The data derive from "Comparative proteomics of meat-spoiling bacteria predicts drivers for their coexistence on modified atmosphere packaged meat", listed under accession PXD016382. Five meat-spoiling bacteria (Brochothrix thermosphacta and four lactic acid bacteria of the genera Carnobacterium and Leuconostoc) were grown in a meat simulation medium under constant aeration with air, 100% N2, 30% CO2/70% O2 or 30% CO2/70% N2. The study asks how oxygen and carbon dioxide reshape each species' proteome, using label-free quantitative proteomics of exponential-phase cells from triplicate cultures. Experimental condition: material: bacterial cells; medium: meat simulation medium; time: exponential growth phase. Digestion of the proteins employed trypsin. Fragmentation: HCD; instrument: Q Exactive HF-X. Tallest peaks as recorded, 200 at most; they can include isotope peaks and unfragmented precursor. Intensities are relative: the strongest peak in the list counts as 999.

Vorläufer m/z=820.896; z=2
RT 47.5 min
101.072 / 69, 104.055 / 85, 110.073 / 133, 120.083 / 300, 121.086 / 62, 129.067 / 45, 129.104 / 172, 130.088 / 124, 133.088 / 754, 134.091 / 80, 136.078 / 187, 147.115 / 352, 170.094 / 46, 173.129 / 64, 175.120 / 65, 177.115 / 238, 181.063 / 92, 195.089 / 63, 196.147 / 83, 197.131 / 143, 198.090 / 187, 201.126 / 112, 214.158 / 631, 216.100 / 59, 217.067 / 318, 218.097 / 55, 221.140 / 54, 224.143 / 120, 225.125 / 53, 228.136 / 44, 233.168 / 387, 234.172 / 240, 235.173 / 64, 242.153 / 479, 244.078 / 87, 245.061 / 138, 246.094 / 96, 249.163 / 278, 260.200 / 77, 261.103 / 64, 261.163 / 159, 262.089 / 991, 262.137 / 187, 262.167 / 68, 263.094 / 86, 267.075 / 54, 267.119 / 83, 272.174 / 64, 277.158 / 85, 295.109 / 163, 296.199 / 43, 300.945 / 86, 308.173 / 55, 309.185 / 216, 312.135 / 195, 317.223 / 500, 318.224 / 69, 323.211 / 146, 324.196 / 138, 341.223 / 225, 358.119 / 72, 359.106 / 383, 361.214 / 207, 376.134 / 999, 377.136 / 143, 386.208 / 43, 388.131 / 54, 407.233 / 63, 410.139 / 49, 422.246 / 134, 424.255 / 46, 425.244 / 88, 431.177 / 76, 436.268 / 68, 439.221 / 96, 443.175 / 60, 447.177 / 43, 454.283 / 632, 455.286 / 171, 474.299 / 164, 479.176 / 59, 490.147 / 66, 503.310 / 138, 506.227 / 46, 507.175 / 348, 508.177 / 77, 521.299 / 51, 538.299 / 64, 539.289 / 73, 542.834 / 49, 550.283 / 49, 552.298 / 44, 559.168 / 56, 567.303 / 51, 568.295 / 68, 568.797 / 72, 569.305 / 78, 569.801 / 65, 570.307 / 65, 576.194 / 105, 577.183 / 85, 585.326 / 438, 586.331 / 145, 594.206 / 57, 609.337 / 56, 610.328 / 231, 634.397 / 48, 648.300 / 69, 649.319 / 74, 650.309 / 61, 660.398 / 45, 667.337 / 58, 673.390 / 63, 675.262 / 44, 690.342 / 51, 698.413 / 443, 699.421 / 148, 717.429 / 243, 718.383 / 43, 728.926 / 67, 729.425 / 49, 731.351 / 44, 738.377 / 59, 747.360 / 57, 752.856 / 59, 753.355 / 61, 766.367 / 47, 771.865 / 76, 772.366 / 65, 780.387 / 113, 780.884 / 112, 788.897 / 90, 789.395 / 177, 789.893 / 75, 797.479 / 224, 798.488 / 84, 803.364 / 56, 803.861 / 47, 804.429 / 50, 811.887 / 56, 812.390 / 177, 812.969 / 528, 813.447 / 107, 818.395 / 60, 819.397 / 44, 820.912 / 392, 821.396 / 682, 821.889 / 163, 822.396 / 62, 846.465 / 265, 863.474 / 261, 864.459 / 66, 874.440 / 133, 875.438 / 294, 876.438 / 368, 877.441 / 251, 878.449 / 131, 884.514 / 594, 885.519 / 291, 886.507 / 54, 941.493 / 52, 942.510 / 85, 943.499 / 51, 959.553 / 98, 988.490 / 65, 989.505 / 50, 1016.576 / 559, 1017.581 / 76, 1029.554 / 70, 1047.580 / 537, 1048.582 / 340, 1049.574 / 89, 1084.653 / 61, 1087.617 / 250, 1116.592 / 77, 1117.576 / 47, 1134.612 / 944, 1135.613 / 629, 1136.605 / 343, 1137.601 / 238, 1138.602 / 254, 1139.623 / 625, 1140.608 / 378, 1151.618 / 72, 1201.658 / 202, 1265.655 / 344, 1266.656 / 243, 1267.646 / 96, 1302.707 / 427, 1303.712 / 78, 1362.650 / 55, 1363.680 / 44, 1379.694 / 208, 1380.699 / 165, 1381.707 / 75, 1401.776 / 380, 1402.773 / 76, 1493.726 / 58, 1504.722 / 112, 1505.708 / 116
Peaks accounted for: y1 (147.115); y2 (260.200); y3 (317.223); y4 (454.283); y5 (585.326); y6 (698.413); y7 (797.479); y8 (884.514); y9 (1047.580); y10 (1134.612); y11 (1265.655); y12 (1379.694); b2 (262.089); b3 (376.134); b4 (507.175); b5 (594.206); y1-H2O (129.104); y1-NH3 (130.088); y5-NH3 (568.295); y10-H2O (1116.592); y10-NH3 (1117.576); y13-H2O 2+ (738.377); b2-CH4SO (198.090); b2-H2O (244.078); b2-NH3 (245.061); b3-CH4SO (312.135); b3-H2O (358.119); b3-NH3 (359.106); b4-CH4SO (443.175); b4-NH3 (490.147); b5-H2O (576.194); b5-NH3 (577.183); prec-CH4SO 2+ (788.897); prec-H2O 2+ (811.887); int HGL (308.173); int LMHG (439.221); M immonium (104.055); H immonium (110.073); Y immonium (136.078); b2 iso1 (263.094); y3 iso1 (318.224); b3 iso1 (377.136); y4 iso1 (455.286); b4 iso1 (508.177); y5 iso1 (586.331); y6 iso1 (699.421); y7 iso1 (798.488); y8 iso1 (885.519); y9 iso1 (1048.582); y10 iso1 (1135.613); y11 iso1 (1266.656); y12 iso1 (1380.699); y12 iso2 (1381.707)
Proposed sequence: M(+15.99)NNMSYSVLMHGLK
How sure: 99%
PTMs: oxidation on M1 | Molecular formula: C69H113N19O21S3 | Calculated monoisotopic mass: 1639.7521 Da | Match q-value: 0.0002 | Neutral mass: 1639.777 Da | Stretches of unproven order: M1-N2